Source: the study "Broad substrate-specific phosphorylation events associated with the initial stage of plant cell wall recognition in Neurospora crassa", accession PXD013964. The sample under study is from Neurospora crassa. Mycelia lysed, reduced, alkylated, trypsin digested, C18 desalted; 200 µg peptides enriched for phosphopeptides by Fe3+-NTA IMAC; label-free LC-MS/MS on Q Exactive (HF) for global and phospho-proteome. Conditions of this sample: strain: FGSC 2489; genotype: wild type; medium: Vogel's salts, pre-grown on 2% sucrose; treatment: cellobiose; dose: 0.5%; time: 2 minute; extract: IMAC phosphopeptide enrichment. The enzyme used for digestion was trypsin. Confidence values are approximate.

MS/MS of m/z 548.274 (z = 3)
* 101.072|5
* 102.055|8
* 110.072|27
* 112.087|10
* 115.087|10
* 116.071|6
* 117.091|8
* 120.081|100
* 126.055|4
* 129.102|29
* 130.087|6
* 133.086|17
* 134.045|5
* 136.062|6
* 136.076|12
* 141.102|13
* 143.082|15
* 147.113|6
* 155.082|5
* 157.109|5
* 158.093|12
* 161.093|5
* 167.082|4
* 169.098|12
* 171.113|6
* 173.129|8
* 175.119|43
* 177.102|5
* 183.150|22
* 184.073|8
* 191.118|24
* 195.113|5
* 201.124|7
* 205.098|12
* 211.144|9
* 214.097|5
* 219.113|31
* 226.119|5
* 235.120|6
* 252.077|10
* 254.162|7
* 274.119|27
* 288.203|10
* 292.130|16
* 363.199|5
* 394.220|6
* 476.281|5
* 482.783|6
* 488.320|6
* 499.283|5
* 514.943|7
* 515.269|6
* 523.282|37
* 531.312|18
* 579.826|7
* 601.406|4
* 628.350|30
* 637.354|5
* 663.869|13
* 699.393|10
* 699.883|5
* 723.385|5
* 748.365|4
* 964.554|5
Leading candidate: FAAPLPS[Phospho]RSFGASVR
Conf.: 70%
Not ruled out: FAAPLPSRS[Phospho]FGASVR 20%; FAAPLPSRSFGAS[Phospho]VR 10%
The fragments leave the site open.
Organism: Neurospora crassa
Observed mass: 1641.800 Da
Fragment annotation (first sequence): y1 = 175.119, y7 = 723.385, y14^2+ = 748.365, b2 = 219.113, y1-H2O = 157.109, y1-NH3 = 158.093, y10-H3PO4^2+ = 523.282, y11-H3PO4^2+ = 579.826, y12-H3PO4^2+ = 628.350, y13-H3PO4^2+ = 663.869, y14-H3PO4^2+ = 699.393, a2 = 191.118, int(AA-CO) = 115.087, int(AP-CO) = 141.102, int(AA) = 143.082, int(AP) = 169.098, int(FG-CO) = 177.102, int(PL-CO) = 183.150, int(FG) = 205.098, int(PL) = 211.144, int(SFG-H2O) = 274.119, int(SFG) = 292.130, imm. R-NH3 = 112.087, imm. F = 120.081